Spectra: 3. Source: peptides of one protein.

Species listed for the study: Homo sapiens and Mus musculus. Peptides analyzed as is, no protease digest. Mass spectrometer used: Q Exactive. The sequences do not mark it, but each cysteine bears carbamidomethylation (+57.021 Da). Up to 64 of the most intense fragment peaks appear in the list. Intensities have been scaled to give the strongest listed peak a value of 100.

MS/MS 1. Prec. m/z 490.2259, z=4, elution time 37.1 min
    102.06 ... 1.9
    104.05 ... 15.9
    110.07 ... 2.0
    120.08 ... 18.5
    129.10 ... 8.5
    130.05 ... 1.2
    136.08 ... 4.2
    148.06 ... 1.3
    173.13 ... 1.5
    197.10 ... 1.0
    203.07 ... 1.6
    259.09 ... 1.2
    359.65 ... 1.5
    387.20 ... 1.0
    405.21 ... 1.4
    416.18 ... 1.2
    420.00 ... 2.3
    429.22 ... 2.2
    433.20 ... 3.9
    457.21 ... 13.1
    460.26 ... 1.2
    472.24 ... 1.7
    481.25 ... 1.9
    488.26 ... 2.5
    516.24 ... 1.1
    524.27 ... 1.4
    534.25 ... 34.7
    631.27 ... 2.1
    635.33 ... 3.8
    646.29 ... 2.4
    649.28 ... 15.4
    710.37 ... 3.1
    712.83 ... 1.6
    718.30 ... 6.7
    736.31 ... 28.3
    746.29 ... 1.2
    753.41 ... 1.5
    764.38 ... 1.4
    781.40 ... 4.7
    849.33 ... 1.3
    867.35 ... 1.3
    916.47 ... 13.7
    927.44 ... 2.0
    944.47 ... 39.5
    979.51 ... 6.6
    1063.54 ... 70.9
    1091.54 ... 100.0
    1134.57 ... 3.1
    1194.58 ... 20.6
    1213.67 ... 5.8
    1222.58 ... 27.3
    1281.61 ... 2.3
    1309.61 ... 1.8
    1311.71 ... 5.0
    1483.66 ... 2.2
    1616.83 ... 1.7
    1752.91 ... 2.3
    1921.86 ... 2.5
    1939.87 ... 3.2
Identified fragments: 148.06 = y1 +E, 433.20 = y3 +RE, 534.25 = y4 +T, 649.28 = y5 +D, 736.31 = y6 +S, 867.35 = y7 +M, 457.21 = b5, 710.37 = b7 +PR, 781.40 = b8 +A, 944.47 = b9 +Y, 1091.54 = b10 +F, 1222.58 = b11 +M, 1309.61 = b12 +S, 712.83 = b13++ +D, 130.05 = y1-H2O, 259.09 = y2-H2O, 416.18 = y3-NH3, 516.24 = y4-H2O, 631.27 = y5-H2O, 718.30 = y6-H2O, 359.65 = y6-H2O++, 849.33 = y7-H2O, 1483.66 = y12-H2O, 197.10 = b2-NH3, 764.38 = b8-NH3, 927.44 = b9-NH3, 429.22 = a5, 753.41 = a8, 916.47 = a9, 1063.54 = a10, 1194.58 = a11, 1281.61 = a12, 203.07 = SD internal, 387.20 = TRE internal, 488.26 = PRAY internal, 635.33 = PRAYF internal, 102.06 = Imm-E, 104.05 = Imm-M, 120.08 = Imm-F, 136.08 = Imm-Y
Best match: GRGGEPRAYFMSDTREE
Reliability: firm
Alternatives: none found

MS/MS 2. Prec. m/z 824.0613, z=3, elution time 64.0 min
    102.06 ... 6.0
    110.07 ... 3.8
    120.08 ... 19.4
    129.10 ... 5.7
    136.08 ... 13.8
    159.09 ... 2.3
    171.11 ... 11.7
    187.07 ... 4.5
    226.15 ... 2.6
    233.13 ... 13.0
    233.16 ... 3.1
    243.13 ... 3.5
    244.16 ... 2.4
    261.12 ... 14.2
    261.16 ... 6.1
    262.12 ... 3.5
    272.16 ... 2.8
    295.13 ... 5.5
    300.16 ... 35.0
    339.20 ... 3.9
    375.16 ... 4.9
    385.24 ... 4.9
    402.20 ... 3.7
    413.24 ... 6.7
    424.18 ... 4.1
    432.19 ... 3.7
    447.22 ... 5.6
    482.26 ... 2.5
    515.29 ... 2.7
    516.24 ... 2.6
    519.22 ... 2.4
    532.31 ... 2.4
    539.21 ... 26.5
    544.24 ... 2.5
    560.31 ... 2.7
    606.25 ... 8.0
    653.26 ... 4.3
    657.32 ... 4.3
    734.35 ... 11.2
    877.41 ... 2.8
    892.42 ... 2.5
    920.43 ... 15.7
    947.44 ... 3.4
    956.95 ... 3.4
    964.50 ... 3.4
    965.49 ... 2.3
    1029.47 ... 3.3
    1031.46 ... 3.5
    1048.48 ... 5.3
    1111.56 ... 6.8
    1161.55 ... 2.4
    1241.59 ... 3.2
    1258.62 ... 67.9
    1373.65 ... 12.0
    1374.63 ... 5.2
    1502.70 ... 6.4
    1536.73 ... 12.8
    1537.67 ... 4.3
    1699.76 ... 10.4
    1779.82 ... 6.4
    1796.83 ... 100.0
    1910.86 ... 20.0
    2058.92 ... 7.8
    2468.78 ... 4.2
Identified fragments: 295.13 = y2 +FE, 432.19 = y3 +H, 519.22 = y4 +S, 606.25 = y5 +S, 734.35 = y6 +K, 920.43 = y7 +W, 1048.48 = y8 +Q, 1258.62 = y10 +PL, 1373.65 = y11 +D, 1536.73 = y12 +Y, 1699.76 = y13 +Y, 1796.83 = y14 +P, 1910.86 = y15 +N, 1029.47 = y16++ +F, 171.11 = b2 +LG, 300.16 = b3 +E, 413.24 = b4 +L, 560.31 = b5 +F, 1031.46 = y8-NH3, 516.24 = y8-NH3++, 1241.59 = y10-NH3, 1779.82 = y14-NH3, 947.44 = y15-NH3++, 657.32 = b6-NH3, 272.16 = a3, 385.24 = a4, 532.31 = a5, 187.07 = GE internal, 233.13 = PY-CO internal, 233.16 = LF-CO internal, 243.13 = EL internal, 261.12 = PY internal, 261.16 = LF internal, 262.12 = FN internal, 339.20 = PLQ internal, 424.18 = PYY internal, 447.22 = GELF internal, 539.21 = PYYD internal, 102.06 = Imm-E, 110.07 = Imm-H, 120.08 = Imm-F, 136.08 = Imm-Y, 159.09 = Imm-W
Best match: LGELFNPYYDPLQWKSSHFE
Reliability: firm
Alternatives: none found

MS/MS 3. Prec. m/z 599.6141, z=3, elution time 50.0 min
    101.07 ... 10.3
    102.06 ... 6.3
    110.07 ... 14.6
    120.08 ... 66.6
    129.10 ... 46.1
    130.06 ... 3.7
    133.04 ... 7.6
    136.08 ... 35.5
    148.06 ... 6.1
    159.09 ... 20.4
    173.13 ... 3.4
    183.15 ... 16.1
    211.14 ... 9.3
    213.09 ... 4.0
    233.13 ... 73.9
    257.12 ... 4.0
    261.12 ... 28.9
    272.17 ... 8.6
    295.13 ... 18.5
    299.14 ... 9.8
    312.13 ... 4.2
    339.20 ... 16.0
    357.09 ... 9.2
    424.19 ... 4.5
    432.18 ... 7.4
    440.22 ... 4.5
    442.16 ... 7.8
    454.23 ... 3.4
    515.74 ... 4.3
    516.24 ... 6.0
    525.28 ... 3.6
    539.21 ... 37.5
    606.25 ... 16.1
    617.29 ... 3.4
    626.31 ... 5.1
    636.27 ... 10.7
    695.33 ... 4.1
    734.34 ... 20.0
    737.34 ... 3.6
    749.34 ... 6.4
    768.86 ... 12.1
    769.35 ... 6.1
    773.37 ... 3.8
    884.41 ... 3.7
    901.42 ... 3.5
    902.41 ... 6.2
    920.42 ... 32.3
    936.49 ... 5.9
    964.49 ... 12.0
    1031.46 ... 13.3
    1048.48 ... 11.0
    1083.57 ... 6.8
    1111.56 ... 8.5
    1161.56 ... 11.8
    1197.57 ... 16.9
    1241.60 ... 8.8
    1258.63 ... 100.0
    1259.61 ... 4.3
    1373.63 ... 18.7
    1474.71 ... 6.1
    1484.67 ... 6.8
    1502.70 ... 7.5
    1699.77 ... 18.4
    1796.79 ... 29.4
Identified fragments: 148.06 = y1 +E, 295.13 = y2 +F, 432.18 = y3 +H, 606.25 = y5 +SS, 734.34 = y6 +K, 920.42 = y7 +W, 1048.48 = y8 +Q, 1161.56 = y9 +L, 1258.63 = y10 +P, 1373.63 = y11 +D, 768.86 = y12++ +Y, 1699.77 = y13 +Y, 261.12 = b2 +PY, 424.19 = b3 +Y, 539.21 = b4 +D, 636.27 = b5 +P, 749.34 = b6 +L, 1502.70 = b12, 902.41 = y7-H2O, 1031.46 = y8-NH3, 515.74 = y8-H2O++, 516.24 = y8-NH3++, 1241.60 = y10-NH3, 1484.67 = b12-H2O, 233.13 = a2, 1474.71 = a12, 183.15 = PL-CO internal, 211.14 = PL internal, 213.09 = DP internal, 312.13 = SSH internal, 339.20 = PLQ internal, 440.22 = KSSH internal, 442.16 = YYD internal, 454.23 = DPLQ internal, 525.28 = PLQW internal, 101.07 = Imm-Q, 102.06 = Imm-E, 110.07 = Imm-H, 120.08 = Imm-F, 136.08 = Imm-Y, 159.09 = Imm-W
Best match: PYYDPLQWKSSHFE
Reliability: firm
Alternatives: none found

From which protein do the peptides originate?
Secretogranin-1 (CHGB, P05060, Homo sapiens).

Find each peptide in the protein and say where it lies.
GRGGEPRAYFMSDTREE (421-437), LGELFNPYYDPLQWKSSHFE (518-537), PYYDPLQWKSSHFE (524-537).

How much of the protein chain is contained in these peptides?
37 of 677 residues covered (5%).